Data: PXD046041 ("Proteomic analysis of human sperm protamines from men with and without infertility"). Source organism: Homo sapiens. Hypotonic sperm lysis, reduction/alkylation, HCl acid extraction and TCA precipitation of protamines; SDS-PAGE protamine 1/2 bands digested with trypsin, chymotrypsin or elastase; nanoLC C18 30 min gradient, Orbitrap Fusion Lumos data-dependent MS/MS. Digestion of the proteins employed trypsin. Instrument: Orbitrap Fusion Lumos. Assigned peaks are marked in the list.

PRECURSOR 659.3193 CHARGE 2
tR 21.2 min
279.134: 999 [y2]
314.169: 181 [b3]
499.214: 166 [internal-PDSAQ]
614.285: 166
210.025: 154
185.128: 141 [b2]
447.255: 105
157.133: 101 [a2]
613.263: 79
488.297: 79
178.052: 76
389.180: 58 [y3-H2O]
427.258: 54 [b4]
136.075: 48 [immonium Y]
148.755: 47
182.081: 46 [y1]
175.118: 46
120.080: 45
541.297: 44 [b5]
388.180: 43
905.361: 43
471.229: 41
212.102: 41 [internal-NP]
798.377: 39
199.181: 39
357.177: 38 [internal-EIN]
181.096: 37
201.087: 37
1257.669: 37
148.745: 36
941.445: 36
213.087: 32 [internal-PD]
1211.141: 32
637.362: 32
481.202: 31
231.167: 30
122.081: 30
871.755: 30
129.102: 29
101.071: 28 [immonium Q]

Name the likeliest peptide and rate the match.
AIEINPDSAQPY
Confidence in the match: almost certain
Also possible: nothing close

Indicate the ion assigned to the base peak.
The annotation at m/z 279.134 is y2, which stands for the last 2 residues (PY), charge 1+.

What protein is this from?
Putative protein FAM10A4 (ST13P4, Q8IZP2), residues 170 to 181 (shared; other genes: 2).